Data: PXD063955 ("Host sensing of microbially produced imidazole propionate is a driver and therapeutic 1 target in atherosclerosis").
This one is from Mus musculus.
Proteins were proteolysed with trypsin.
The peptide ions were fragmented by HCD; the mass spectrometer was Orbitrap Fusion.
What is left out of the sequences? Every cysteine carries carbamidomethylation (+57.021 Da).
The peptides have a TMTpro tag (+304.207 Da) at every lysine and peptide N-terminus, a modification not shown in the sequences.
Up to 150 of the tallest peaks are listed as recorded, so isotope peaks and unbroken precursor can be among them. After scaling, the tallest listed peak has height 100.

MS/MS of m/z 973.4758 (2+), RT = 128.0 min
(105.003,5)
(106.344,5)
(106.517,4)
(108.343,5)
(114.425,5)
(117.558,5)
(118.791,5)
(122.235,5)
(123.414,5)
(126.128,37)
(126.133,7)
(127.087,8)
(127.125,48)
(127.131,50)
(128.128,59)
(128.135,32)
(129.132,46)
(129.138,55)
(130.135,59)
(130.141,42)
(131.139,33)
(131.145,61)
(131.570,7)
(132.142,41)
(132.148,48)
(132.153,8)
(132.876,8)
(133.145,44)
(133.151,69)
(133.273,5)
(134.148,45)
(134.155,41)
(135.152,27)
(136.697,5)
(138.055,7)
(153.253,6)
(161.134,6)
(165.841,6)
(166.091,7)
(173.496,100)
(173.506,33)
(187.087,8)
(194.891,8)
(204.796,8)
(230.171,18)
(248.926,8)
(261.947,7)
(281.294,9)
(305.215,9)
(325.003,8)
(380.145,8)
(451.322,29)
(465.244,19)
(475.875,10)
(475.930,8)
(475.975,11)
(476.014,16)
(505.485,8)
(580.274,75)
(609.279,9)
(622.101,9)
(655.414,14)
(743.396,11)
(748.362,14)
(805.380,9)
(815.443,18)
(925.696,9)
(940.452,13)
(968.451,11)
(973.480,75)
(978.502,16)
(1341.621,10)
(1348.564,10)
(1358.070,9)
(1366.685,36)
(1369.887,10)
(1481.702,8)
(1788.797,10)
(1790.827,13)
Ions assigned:
451.322	y1 +K
655.414	y3 +GF
815.443	y4 +C
978.502	y5 +Y
1366.685	y9
1481.702	y10 +D
465.244	b1 +C
580.274	b2 +D
748.362	b4 +PA
805.380	b5 +G
968.451	b6 +Y
1348.564	b9 +YCG
940.452	a6
973.480	p++
305.215	cleaved tag
126.128	reporter ion
126.133	reporter ion
127.125	reporter ion
127.131	reporter ion
128.128	reporter ion
128.135	reporter ion
129.132	reporter ion
129.138	reporter ion
130.135	reporter ion
130.141	reporter ion
131.139	reporter ion
131.145	reporter ion
132.142	reporter ion
132.148	reporter ion
132.153	reporter ion
133.145	reporter ion
133.151	reporter ion
134.148	reporter ion
134.155	reporter ion
135.152	reporter ion
Candidate sequences:
  CDPAGYYCGFK	almost certain
Mods: only the fixed ones | Theoretical neutral mass: 1944.9359 Da | Share of listed intensity explained: 72% | Backbone bonds with an ion: 9 of 10 | Source protein: Proteasome subunit alpha type-6 (Psma6, Q9QUM9) | Protein positions: 154-164 | Protein's organism: Mus musculus | Precursor neutral mass: 1944.937 Da | Residues whose order the peaks leave open: P3-A4